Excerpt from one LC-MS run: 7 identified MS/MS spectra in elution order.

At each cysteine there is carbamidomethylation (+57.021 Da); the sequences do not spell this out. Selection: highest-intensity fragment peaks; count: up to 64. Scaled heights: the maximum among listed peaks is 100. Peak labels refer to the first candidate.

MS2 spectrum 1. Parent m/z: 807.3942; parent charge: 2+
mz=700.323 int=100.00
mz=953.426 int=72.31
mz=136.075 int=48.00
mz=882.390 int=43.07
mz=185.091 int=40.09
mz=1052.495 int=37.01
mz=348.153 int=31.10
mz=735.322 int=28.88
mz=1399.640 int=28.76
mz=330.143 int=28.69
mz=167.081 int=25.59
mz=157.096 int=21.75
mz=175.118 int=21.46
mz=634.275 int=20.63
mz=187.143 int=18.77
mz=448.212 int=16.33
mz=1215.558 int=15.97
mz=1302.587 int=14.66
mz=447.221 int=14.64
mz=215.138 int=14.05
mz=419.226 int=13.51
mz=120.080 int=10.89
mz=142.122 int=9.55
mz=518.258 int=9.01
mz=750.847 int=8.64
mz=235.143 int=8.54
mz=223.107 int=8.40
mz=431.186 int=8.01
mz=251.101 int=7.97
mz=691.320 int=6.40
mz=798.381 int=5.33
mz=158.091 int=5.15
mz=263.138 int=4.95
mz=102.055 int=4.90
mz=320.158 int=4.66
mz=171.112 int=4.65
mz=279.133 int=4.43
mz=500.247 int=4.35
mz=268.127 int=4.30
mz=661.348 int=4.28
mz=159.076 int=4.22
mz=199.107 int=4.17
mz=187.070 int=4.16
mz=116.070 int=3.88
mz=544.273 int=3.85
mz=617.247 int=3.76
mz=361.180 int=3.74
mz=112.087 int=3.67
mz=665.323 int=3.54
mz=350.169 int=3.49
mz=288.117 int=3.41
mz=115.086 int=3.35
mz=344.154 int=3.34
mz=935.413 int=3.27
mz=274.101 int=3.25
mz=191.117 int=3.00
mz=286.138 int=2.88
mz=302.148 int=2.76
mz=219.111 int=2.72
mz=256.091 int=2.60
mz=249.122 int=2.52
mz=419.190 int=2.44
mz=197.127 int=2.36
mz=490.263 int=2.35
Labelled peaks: imm(E) (102.055), imm(R-17) (112.087), imm(F) (120.080), imm(Y) (136.075), PS-28 internal (157.096), y1-17 (158.091), TG internal (159.076), PS-18 internal (167.081), VA internal (171.112), y1 (175.118), PS internal (185.091), GE internal (187.070), a2 (187.143), AF-28 internal (191.117), b2-18 (197.127), TP internal (199.107), b2 (215.138), AF internal (219.111), SY-28 internal (223.107), YV-28 internal (235.143), FT internal (249.122), SY internal (251.101), GES-18 internal (256.091), YV internal (263.138), TPS-18 internal (268.127), GES internal (274.101), TPS internal (286.138), TGE internal (288.117), AFT-18 internal (302.148), AFT internal (320.158), PSY-18 internal (330.143), y3-17 (344.154), PSY internal (348.153), SYV internal (350.169), y3 (361.180), VAFT internal (419.226), y4-17 (431.186), PSYV internal (447.221), y4 (448.212), PSYVA internal (518.258), b5-18 (544.273), y6-17 (617.247), y6 (634.275), b6 (661.348), PSYVAF internal (665.323), y13-18(2+) (691.320), y13(2+) (700.323), y7 (735.322), y14(2+) (750.847), prec-18(2+) (798.381), y8 (882.390), y9-18 (935.413), y9 (953.426), y10 (1052.495), y11 (1215.558), y12 (1302.587), y13 (1399.640)
Peptide call: ITPSYVAFTGESGER (confidence 99%)

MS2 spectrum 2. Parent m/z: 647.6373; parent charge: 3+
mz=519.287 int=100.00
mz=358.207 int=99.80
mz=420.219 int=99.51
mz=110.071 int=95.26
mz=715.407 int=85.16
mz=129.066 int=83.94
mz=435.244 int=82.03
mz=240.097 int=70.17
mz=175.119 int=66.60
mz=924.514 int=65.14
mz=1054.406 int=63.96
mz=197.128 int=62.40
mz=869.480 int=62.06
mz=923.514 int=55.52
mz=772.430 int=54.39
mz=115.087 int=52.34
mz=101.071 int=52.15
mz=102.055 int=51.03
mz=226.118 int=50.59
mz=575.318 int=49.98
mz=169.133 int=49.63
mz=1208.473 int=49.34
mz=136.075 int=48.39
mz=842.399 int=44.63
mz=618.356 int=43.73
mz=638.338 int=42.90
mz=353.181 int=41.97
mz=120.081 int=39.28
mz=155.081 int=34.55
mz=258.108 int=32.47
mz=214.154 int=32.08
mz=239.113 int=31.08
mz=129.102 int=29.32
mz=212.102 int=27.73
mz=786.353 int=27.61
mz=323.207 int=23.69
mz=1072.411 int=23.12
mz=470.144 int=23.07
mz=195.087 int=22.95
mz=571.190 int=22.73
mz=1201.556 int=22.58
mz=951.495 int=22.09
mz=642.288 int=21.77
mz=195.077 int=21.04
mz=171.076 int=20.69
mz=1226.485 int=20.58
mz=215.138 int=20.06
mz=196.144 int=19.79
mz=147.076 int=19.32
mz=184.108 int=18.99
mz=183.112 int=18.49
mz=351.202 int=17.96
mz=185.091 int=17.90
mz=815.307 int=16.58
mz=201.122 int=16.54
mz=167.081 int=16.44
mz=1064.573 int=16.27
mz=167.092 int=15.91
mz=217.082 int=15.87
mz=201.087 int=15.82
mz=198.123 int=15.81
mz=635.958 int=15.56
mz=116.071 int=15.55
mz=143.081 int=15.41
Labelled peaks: imm(Q) (101.071), a1 (102.055), imm(H) (110.071), PG internal (155.081), HG-28 internal (167.092), PV-28 internal (169.133), y1 (175.119), HG internal (195.087), PV internal (197.128), TH internal (239.113), b2-18 (240.097), b2 (258.108), PGPV internal (351.202), b3-18 (353.181), y7(2+) (358.207), y4 (420.219), y9(2+) (435.244), HGCD internal (470.144), y5 (519.287), y6 (618.356), y7 (715.407), y8 (772.430), y16(2+) (842.399), y9 (869.480), b9-18 (1054.406), b9 (1072.411), y12 (1201.556), b11-18 (1208.473), b11 (1226.485)
Peptide call: EQLMTHGCDPGPVVGSTR (confidence 99%)

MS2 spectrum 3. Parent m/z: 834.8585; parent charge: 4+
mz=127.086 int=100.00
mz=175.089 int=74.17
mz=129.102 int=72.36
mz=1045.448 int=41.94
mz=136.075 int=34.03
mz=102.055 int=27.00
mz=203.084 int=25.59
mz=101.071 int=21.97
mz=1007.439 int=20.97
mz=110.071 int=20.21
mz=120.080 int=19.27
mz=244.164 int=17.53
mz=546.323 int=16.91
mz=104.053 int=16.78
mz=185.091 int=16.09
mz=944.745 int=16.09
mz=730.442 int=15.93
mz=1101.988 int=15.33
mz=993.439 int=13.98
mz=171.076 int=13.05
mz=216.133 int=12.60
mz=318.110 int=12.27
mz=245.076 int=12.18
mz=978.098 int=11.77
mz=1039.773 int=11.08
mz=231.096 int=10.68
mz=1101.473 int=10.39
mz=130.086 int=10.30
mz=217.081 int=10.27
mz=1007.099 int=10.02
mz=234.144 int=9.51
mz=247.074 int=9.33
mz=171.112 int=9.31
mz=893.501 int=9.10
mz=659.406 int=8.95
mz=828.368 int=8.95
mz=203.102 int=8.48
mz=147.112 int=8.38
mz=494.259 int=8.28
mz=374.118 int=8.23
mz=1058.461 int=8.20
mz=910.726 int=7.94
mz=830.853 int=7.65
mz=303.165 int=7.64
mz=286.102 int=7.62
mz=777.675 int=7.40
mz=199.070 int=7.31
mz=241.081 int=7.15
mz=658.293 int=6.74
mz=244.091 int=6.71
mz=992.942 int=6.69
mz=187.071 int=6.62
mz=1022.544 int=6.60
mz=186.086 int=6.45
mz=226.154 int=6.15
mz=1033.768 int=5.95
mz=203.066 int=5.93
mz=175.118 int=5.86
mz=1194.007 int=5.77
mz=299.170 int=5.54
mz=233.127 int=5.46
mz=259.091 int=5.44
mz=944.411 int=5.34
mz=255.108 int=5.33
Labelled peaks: imm(E) (102.055), imm(M) (104.053), y1-18 (129.102), y1-17 (130.086), imm(Y) (136.075), y1 (147.112), a2 (175.089), b2 (203.084), y2-18 (226.154), y2 (244.164), SSK internal (303.165), b3 (318.110), EDE internal (374.118), y5 (546.323), y6 (659.406), y7 (730.442), y8 (893.501), y23(3+) (910.726), y24(3+) (944.411), y24(3+) isotope (944.745), y25(3+) (978.098), y26(3+) (1007.099), y26(3+) isotope (1007.439), y9 (1022.544), y27(3+) (1045.448)
Peptide call: AMDSTTTEVDEKMEDEEEDEEYAISSKPK (confidence 90%)

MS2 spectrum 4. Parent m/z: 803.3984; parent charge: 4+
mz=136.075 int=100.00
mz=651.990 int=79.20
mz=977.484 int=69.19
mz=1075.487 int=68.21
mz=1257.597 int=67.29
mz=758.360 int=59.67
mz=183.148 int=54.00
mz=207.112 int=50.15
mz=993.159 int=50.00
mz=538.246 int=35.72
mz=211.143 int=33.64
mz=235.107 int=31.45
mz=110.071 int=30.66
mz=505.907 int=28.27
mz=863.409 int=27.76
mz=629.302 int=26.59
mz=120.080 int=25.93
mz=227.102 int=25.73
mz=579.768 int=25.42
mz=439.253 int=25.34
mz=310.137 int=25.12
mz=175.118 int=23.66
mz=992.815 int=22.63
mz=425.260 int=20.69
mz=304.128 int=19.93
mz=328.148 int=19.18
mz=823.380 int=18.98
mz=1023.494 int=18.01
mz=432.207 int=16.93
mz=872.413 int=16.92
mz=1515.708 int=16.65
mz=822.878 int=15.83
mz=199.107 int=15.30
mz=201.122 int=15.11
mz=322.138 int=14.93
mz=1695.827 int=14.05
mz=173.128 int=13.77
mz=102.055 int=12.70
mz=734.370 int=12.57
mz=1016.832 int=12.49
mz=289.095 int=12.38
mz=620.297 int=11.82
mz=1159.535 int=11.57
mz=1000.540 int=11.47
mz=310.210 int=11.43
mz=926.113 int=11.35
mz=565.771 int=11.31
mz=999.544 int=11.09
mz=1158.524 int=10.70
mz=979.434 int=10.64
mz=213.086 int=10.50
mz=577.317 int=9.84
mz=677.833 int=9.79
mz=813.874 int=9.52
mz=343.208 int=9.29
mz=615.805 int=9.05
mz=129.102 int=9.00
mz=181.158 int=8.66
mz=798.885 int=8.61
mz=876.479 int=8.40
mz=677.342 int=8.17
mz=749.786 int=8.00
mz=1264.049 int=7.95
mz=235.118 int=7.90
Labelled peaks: imm(E) (102.055), imm(H) (110.071), imm(Y) (136.075), SI-28 internal (173.128), y1 (175.118), PI-28 internal (183.148), EP-28 internal (199.107), SI internal (201.122), a2 (207.112), PI internal (211.143), PD internal (213.086), EP internal (227.102), b2 (235.107), CQ internal (289.095), b3-18 (304.128), PET-18 internal (310.137), LVP internal (310.210), b3 (322.138), PET internal (328.148), y3 (425.260), y7(2+) (432.207), PIVE internal (439.253), y13(3+) (505.907), y9(2+) (538.246), b10(2+) (579.768), b11-18(2+) (620.297), b11(2+) (629.302), y17(3+) (651.990), y5 (677.342), b12(2+) (677.833), b13(2+) (734.370), y13(2+) (758.360), prec-18(4+) (798.885), y14-18(2+) (813.874), y14(2+) (822.878), y14(2+) isotope (823.380), y7 (863.409), y15(2+) (872.413), y24(3+) (926.113), y17(2+) (977.484), y26(3+) (992.815), y9 (1075.487), b10 (1158.524), b10 isotope (1159.535), b11 (1257.597), y13 (1515.708)
Peptide call: YASICQQHGLVPIVEPETLPDGEHDLHR (confidence 99%)

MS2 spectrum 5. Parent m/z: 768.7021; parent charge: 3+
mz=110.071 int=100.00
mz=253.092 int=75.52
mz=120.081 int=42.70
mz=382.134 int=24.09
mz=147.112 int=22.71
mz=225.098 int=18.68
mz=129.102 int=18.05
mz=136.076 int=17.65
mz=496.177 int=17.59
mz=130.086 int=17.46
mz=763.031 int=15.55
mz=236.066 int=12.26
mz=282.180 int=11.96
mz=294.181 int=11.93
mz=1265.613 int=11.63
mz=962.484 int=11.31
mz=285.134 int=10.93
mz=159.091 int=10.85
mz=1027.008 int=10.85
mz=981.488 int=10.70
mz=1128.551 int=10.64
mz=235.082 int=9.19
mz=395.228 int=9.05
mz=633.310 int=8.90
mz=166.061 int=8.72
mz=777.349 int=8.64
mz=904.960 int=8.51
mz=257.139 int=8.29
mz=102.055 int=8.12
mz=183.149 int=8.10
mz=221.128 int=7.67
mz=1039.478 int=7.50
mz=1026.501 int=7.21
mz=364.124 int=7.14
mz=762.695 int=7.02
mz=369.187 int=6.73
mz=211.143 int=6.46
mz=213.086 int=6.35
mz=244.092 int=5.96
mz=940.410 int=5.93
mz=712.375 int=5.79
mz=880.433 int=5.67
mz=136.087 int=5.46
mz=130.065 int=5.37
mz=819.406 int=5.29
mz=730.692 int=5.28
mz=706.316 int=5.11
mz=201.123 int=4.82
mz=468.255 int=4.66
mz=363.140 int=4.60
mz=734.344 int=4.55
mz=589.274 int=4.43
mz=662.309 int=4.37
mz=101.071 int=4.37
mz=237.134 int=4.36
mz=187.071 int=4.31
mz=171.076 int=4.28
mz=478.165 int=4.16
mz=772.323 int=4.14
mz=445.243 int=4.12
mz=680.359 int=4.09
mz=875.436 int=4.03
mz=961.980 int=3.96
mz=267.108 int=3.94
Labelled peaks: imm(E) (102.055), imm(H) (110.071), imm(F) (120.081), y1-18 (129.102), y1-17 (130.086), imm(Y) (136.076), y1 (147.112), PL-28 internal (183.149), EG internal (187.071), VT internal (201.123), PL internal (211.143), a2 (225.098), b2-18 (235.082), VH internal (237.134), EN internal (244.092), b2 (253.092), HF-28 internal (257.139), HE internal (267.108), PLA internal (282.180), HF internal (285.134), y2 (294.181), b3-18 (364.124), b3 (382.134), y3 (395.228), PLAY internal (445.243), b4-18 (478.165), b4 (496.177), y11(2+) (633.310), b11(2+) (662.309), y6 (680.359), b6 (706.316), prec-18(3+) (762.695), prec-17(3+) (763.031), b7 (777.349), y8 (880.433), y16(2+) (904.960), b8 (940.410), y17(2+) (961.980), y9 (981.488), y18(2+) (1026.501), y18(2+) isotope (1027.008), b9 (1039.478), y10 (1128.551), y11 (1265.613)
Peptide call: DHENPLAYVHFTAEGEVTFK (confidence 99%)

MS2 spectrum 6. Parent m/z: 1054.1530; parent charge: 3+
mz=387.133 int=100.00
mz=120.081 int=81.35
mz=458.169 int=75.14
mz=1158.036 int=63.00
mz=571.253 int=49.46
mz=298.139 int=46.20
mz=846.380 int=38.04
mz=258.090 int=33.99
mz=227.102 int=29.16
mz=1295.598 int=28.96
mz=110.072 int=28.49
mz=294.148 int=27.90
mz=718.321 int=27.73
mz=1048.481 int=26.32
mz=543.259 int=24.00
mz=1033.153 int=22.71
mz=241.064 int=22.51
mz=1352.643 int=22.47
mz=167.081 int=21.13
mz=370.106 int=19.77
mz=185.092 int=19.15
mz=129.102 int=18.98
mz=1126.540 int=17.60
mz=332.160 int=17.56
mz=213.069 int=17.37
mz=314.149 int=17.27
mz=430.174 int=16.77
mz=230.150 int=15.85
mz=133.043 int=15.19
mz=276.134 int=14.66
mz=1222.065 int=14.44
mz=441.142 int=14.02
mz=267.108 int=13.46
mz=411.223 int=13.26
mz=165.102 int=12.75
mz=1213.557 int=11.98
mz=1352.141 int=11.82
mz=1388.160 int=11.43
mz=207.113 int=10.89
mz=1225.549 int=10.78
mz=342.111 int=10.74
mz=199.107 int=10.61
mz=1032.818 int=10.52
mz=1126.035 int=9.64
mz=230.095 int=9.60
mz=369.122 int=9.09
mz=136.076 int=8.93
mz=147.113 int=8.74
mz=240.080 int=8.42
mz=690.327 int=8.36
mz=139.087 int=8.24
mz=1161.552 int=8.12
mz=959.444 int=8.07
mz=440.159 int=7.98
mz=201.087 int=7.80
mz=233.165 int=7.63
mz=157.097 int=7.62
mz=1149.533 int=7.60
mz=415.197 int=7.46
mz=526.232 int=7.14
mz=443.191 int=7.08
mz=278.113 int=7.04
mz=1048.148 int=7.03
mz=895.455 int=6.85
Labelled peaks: imm(H) (110.072), imm(F) (120.081), y1-18 (129.102), a1 (133.043), imm(Y) (136.076), y1 (147.113), PS-28 internal (157.097), PS-18 internal (167.081), PS internal (185.092), PE-28 internal (199.107), EA internal (201.087), PE internal (227.102), a2 (230.095), y2-64 (230.150), b2-18 (240.080), b2 (258.090), HE internal (267.108), y2-18 (276.134), YN internal (278.113), y2 (294.148), PEA internal (298.139), PSF-18 internal (314.149), PSF internal (332.160), b3-18 (369.122), b3 (387.133), PEAL internal (411.223), a4 (430.174), b4-18 (440.159), b4 (458.169), a5 (543.259), b5 (571.253), a6 (690.327), b6 (718.321), b7 (846.380), y8-64 (895.455), y8 (959.444), prec-64(3+) (1032.818), prec-64(3+) isotope (1033.153), prec-18(3+) (1048.148), prec-17(3+) (1048.481), y21-64(2+) (1126.035), y21-64(2+) isotope (1126.540), y21(2+) (1158.036), y10-64 (1161.552), y22-17(2+) (1213.557), y22(2+) (1222.065), y10 (1225.549), y23(2+) (1295.598), y24(2+) (1352.141), y24(2+) isotope (1352.643)
Peptide call: CPEALFQPSFLGMESAGIHESTYNSIM[Oxidation]K (confidence 90%)

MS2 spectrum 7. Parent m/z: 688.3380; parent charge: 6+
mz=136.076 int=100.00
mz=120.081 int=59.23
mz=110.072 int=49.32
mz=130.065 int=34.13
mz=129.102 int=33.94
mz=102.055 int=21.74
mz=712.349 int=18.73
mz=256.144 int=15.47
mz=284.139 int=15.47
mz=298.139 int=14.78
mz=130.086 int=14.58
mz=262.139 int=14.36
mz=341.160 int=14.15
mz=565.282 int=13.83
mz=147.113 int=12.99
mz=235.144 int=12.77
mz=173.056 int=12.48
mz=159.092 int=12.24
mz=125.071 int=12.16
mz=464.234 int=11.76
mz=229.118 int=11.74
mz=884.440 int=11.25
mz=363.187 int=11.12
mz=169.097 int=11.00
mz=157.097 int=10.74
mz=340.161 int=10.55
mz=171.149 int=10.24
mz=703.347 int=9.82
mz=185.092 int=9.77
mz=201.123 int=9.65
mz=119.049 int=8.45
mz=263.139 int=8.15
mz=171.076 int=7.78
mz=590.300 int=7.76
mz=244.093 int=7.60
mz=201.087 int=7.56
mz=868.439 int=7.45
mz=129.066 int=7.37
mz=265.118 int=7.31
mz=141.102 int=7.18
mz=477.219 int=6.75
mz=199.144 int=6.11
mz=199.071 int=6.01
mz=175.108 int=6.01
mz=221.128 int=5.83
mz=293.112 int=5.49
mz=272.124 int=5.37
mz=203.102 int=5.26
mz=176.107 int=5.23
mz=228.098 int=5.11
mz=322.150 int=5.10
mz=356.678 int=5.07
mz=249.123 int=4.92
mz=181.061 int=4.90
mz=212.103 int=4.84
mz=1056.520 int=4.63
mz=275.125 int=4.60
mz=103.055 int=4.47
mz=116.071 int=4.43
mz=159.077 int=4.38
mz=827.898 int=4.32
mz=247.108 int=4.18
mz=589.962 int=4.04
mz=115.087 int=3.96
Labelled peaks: imm(E) (102.055), imm(H) (110.072), imm(F) (120.081), GA internal (129.066), y1-18 (129.102), y1-17 (130.086), imm(Y) (136.076), PA-28 internal (141.102), y1 (147.113), GV internal (157.097), TG internal (159.077), imm(W) (159.092), PA internal (169.097), VV-28 internal (171.149), DG internal (173.056), a2 (175.108), b2-18 (185.092), VV internal (199.144), AE internal (201.087), IS internal (201.123), b2 (203.102), FT-28 internal (221.128), VE internal (229.118), YV-28 internal (235.144), DGA internal (244.093), FT internal (249.123), PW-28 internal (256.144), y2 (262.139), YV internal (263.139), EY-28 internal (265.118), GVD internal (272.124), HH internal (275.125), PW internal (284.139), EY internal (293.112), PAE internal (298.139), b3-18 (322.150), b3 (340.161), PWG internal (341.160), y6(2+) (356.678), y3 (363.187), y4 (464.234), b4 (477.219), y5 (565.282), b16(3+) (589.962), b5 (590.300), b19(3+) (703.347), y6 (712.349), b15(2+) (827.898), y8 (868.439), b16(2+) (884.440), y10 (1056.520)
Peptide call: TTHHISVHNSKDPAEIPWGVDGAEYVVESTGVFTTTDK (confidence 90%)

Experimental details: The sample was taken from Brugia malayi. Sample details: material: whole worms; time: adult male; treatment: PNGase F deglycosylation in 18O water; extract: total tryptic peptides (no enrichment). The peptides come from proteins digested with trypsin. Instrument = Q Exactive.